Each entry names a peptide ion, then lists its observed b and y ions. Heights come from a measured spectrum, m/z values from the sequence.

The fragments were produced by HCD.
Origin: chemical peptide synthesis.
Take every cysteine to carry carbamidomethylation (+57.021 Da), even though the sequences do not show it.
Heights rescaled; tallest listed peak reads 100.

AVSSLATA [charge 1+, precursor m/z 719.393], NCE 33
[171.113,100] "b2"
[191.103,33] "y2"
[258.145,41] "b3"
[262.140,5] "y3"
[345.177,42] "b4"
[458.261,40] "b5"
[529.298,13] "b6"
[549.288,5] "y6"
[630.346,13] "b7"

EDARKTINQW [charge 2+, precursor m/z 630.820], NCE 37
[205.097,100] "y1"
[245.077,28] "b2"
[333.156,25] "y2"
[407.725,14] "b7++"
[464.746,36] "b8++"
[472.215,33] "b4"
[473.267,25] "y7++"
[600.310,72] "b5"
[701.358,46] "b6"
[814.442,54] "b7"
[928.485,57] "b8"
[1056.543,12] "b9"

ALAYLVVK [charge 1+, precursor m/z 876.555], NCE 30
[147.113,10] "y1"
[185.128,14] "b2"
[246.181,23] "y2"
[256.166,51] "b3"
[345.250,36] "y3"
[419.229,88] "b4"
[458.334,31] "y4"
[532.313,100] "b5"
[621.397,18] "y5"
[631.381,70] "b6"
[692.434,15] "y6"
[730.450,11] "b7"

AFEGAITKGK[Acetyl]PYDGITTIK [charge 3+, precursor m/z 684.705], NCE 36
[147.113,37] "y1"
[219.113,63] "b2"
[260.197,20] "y2"
[361.245,17] "y3"
[405.177,4] "b4"
[462.292,32] "y4"
[504.274,6] "y9++"
[575.376,4] "y5"
[632.398,35] "y6"
[681.885,18] "y12++"
[732.409,8] "y13++"
[747.425,28] "y7"
[852.980,5] "y16++"
[910.488,18] "y8"
[917.501,5] "y17++"
[1007.541,100] "y9"
[1177.646,7] "y10"
[1234.668,36] "y11"
[1362.763,12] "y12"
[1463.810,6] "y13"

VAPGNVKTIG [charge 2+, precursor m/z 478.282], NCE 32
[171.113,11] "b2"
[189.123,5] "y2"
[290.171,4] "y3"
[333.700,1] "b7++"
[384.224,5] "b8++"
[393.229,100] "y8++"
[418.266,7] "y4"
[428.748,4] "y9++"
[517.334,3] "y5"
[631.377,4] "y6"
[688.399,12] "y7"
[767.441,1] "b8"
[785.452,12] "y8"

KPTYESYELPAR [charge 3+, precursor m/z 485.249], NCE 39
[172.108,17] "y3++"
[175.119,48] "y1"
[226.155,13] "b2"
[246.156,14] "y2"
[327.203,1] "b3"
[343.209,100] "y3"
[456.293,45] "y4"
[490.266,6] "b4"
[585.336,39] "y5"
[619.309,8] "b5"
[706.341,21] "b6"
[748.399,6] "y6"
[835.431,2] "y7"
[869.404,10] "b7"
[998.447,8] "b8"

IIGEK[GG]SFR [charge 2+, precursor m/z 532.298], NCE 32
[175.119,2] "y1"
[227.175,7] "b2"
[284.197,1] "b3"
[322.187,1] "y2"
[326.182,1] "y4++"
[390.704,2] "y5++"
[409.219,4] "y3"
[419.214,6] "y6++"
[475.756,11] "y7++"
[651.357,9] "y4"
[780.400,5] "y5"
[837.421,100] "y6"
[950.505,14] "y7"

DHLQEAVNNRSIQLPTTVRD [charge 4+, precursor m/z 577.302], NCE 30
[134.045,10] "y1"
[253.093,22] "b2"
[290.146,2] "y2"
[312.143,2] "b5++"
[344.685,55] "y6++"
[347.661,5] "b6++"
[366.177,14] "b3"
[389.214,3] "y3"
[397.196,3] "b7++"
[401.227,3] "y7++"
[490.262,17] "y4"
[494.236,8] "b4"
[502.587,2] "b13+++"
[589.289,5] "b10++"
[591.310,26] "y5"
[623.278,15] "b5"
[632.805,28] "b11++"
[685.371,6] "y18+++"
[688.362,100] "y6"
[689.347,65] "b12++"
[694.315,20] "b6"
[700.386,6] "y12++"
[725.054,2] "b19+++"
[753.376,81] "b13++"
[757.408,17] "y13++"
[793.384,8] "b7"
[801.446,11] "y7"
[806.942,4] "y14++"
[809.918,13] "b14++"
[929.505,4] "y8"
[1377.687,2] "b12"

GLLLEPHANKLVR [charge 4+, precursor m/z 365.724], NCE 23
[171.113,15] "b2"
[175.119,2] "y1"
[284.197,2] "b3"
[312.192,11] "y8+++"
[350.727,2] "y6++"
[387.271,2] "y3"
[392.900,16] "y10+++"
[419.256,24] "y7++"
[430.594,41] "y11+++"
[467.783,100] "y8++"
[468.289,49] "y12+++"
[532.304,54] "y9++"
[588.846,47] "y10++"
[593.851,1] "b11++"
[629.409,2] "y5"
[700.446,5] "y6"
[837.505,1] "y7"

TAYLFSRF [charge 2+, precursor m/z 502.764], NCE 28
[166.086,1] "y1"
[173.092,45] "b2"
[322.187,1] "y2"
[336.155,32] "b3"
[409.219,22] "y3"
[416.721,5] "y6++"
[449.239,3] "b4"
[556.288,100] "y4"
[669.372,74] "y5"
[832.435,97] "y6"
[839.441,1] "b7"
[903.472,9] "y7"

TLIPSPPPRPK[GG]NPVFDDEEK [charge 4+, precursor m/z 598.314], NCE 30
[147.113,4] "y1"
[215.139,64] "b2"
[276.155,5] "y2"
[328.223,8] "b3"
[391.664,1] "y6++"
[405.198,2] "y3"
[489.724,3] "y8++"
[520.225,5] "y4"
[594.632,13] "y14+++"
[626.983,100] "y15+++"
[635.252,3] "y5"
[655.994,2] "y16+++"
[688.345,17] "y17+++"
[726.039,2] "y18+++"
[782.320,24] "y6"
[842.918,14] "y13++"
[891.444,31] "y14++"
[939.971,36] "y15++"
[978.441,3] "y8"
[983.487,17] "y16++"
[1032.013,2] "y17++"

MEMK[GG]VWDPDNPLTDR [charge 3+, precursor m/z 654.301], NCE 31
[175.119,20] "y1"
[261.090,55] "b2"
[290.146,5] "y2"
[301.169,32] "y5++"
[358.190,6] "y6++"
[391.194,24] "y3"
[392.131,5] "b3"
[460.212,3] "b6++"
[464.230,55] "y8++"
[504.278,18] "y4"
[517.725,3] "b7++"
[521.744,6] "y9++"
[601.330,100] "y5"
[614.783,1] "y10++"
[623.765,2] "b9++"
[634.269,14] "b4"
[715.373,51] "y6"
[733.337,23] "b5"
[785.386,7] "y12++"
[830.400,20] "y7"
[850.907,9] "y13++"
[915.428,1] "y14++"
[919.416,7] "b6"
[927.453,87] "y8"
[1034.443,13] "b7"
[1042.480,24] "y9"
[1228.559,21] "y10"
[1246.523,2] "b9"
[1327.628,9] "y11"
[1360.566,2] "b10"

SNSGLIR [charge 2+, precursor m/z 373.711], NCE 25
[175.119,17] "y1"
[202.082,31] "b2"
[273.174,1] "y5++"
[288.203,28] "y2"
[289.114,3] "b3"
[330.195,1] "y6++"
[401.287,21] "y3"
[458.309,39] "y4"
[545.341,100] "y5"
[659.383,5] "y6"